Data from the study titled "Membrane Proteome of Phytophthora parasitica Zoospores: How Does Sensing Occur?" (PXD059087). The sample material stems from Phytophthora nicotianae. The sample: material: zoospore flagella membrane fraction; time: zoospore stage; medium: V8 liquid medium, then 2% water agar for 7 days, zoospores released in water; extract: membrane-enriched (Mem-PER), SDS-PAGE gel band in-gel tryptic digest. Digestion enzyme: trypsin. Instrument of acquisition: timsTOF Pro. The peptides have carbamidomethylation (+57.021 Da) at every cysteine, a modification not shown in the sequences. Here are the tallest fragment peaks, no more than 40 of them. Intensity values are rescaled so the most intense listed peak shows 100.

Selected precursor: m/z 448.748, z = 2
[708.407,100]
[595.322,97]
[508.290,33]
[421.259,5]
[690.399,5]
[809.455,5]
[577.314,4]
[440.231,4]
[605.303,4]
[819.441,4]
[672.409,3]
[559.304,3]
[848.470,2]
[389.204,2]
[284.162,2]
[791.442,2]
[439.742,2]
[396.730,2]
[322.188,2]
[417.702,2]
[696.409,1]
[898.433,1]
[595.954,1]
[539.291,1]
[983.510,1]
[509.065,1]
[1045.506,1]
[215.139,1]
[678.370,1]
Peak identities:
322.188  y2 +FR
421.259  y3 +V
508.290  y4 +S
595.322  y5 +S
708.407  y6 +L
809.455  y7 +T
389.204  b4
577.314  y5-18
690.399  y6-18
791.442  y7-18
284.162  b3-18
439.742  precursor-18(2+)
440.231  precursor-17(2+)
215.139  internal TL
Peptide candidates:
* STLSSVFR | 0.99
Modified residues: none | Elemental formula: C39H65N11O13 | Calculated mass: 895.4763 Da | Matched intensity: 90% | Bonds covered: 6 of 7 | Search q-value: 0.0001